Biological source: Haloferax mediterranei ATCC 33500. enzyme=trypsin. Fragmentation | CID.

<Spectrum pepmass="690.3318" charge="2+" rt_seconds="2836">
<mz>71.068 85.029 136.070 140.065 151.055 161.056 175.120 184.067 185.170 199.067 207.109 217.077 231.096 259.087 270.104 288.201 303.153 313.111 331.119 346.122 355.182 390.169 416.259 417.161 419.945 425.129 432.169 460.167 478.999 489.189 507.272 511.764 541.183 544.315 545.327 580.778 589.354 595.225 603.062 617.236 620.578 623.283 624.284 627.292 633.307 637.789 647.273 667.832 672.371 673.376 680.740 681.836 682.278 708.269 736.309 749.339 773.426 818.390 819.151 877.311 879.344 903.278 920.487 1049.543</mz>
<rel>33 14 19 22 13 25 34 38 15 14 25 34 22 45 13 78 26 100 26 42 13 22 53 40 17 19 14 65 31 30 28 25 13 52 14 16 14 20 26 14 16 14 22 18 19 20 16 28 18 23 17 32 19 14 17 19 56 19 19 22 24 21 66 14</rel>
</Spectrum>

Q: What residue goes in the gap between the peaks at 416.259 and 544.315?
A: The gap amounts to 128.056; the matching residue is glutamine (Q) at residue mass 128.059.

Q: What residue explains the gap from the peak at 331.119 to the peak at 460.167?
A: Measured gap 129.048 versus residue mass 129.043: a match to glutamate (E).

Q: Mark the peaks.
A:
175.120 y1
288.201 y2
416.259 y3
544.315 y4
672.371 y5
773.426 y6
920.487 y7
1049.543 y8
633.307 y10 2+
331.119 b3
460.167 b4
708.269 b6
580.778 y9-H2O 2+
313.111 b3-H2O
432.169 a4
346.122 internal SEE

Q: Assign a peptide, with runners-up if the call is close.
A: (carb)-ASEEFTQQQLR
Match confidence: 0.90